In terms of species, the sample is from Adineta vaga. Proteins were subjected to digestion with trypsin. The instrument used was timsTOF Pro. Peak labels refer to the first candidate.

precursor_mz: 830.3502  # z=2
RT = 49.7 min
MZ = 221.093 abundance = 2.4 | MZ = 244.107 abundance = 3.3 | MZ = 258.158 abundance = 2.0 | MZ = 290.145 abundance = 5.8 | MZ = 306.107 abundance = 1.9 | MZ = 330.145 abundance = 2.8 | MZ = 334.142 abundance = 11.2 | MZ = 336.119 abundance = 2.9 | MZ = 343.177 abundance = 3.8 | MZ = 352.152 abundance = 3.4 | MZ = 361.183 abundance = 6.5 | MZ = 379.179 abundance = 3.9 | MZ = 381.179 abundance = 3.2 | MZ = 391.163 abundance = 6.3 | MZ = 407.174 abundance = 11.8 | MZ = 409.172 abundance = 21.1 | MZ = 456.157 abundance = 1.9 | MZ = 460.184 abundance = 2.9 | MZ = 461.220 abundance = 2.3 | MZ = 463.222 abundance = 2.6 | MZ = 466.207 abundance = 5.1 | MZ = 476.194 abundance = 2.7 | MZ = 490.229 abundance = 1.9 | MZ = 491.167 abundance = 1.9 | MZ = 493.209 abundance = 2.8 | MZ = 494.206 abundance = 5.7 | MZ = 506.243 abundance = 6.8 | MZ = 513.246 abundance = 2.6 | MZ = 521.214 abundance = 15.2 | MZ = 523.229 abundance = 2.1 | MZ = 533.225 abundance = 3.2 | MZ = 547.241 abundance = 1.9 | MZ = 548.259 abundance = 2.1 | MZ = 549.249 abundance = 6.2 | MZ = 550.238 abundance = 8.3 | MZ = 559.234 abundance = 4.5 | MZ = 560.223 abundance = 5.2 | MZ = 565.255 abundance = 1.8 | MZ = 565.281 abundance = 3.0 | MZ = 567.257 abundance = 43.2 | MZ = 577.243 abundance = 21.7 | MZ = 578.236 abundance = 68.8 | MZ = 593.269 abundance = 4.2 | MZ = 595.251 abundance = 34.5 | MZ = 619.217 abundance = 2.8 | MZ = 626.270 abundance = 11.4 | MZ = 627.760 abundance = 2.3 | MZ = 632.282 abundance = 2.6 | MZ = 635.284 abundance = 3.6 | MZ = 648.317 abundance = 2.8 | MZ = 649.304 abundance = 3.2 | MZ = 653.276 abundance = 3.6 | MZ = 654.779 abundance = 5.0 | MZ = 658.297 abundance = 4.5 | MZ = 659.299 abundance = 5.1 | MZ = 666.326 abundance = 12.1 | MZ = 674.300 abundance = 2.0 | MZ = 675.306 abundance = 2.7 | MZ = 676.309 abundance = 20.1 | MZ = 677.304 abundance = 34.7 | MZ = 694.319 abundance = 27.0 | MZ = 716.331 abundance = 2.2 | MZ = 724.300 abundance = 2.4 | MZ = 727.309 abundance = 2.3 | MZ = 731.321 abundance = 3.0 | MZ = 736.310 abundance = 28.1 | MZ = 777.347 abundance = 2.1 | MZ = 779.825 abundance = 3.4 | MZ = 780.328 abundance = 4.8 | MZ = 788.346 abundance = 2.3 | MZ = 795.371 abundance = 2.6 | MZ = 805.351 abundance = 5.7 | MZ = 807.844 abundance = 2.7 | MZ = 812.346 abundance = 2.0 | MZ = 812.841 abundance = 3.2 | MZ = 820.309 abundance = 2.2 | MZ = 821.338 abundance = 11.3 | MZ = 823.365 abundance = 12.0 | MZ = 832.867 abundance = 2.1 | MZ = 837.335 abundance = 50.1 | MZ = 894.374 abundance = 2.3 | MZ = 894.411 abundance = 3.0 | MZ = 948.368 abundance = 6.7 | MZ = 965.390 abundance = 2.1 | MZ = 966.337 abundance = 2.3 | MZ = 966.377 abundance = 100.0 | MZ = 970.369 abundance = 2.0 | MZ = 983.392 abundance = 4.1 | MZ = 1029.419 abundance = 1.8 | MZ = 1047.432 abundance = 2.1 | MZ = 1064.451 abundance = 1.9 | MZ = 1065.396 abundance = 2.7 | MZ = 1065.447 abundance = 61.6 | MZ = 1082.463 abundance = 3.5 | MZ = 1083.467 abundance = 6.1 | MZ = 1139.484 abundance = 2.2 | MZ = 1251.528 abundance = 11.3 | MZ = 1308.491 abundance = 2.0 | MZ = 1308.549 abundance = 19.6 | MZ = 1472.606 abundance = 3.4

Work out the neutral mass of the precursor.
The neutral mass is 1658.686 Da, from (m/z − 1.00728) × 2.

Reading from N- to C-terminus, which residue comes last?
That is arginine (R).

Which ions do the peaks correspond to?
ion	m/z
internal YG	221.093
internal GW	244.107
y2	290.145
b3-18	334.142
y3-18	343.177
b3	352.152
y3	361.183
a4	381.179
b4-18	391.163
internal YGW	407.174
b4	409.172
internal SYGW	494.206
internal YGWV	506.243
y4	521.214
y9(2+)	533.225
y5-18	560.223
a5	567.257
b5-18	577.243
y5	578.236
b5	595.251
y10(2+)	626.270
y11(2+)	654.779
y6-18	659.299
a6	666.326
b6-18	676.309
y6	677.304
b6	694.319
y12-18(2+)	727.309
y12(2+)	736.310
y13(2+)	779.825
y13(2+) iso1	780.328
a7	795.371
b7-18	805.351
y7-17	820.309
parent-18(2+)	821.338
b7	823.365
y7	837.335
y8-18	948.368
b8-18	965.390
y8	966.377
b8	983.392
y9-18	1047.432
b9-18	1064.451
y9	1065.447
b9	1082.463
b10	1139.484
y10	1251.528
y11	1308.549

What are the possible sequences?
TSYGWVEC[Carbamidomethyl]VGC[Carbamidomethyl]ADR
Confidence: 99%

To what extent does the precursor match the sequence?
m/z calculated: 830.3481. Resulting error: +2.5 ppm.

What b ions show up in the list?
b3, b4, b5, b6, b7, b8, b9 and b10.

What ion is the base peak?
mz=966.377; ion=y8; description=the last 8 residues (ECVGCADR), charge 1+

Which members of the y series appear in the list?
y2, y3, y4, y5, y6, y7, y8, y9, y10, y11, y12 and y13.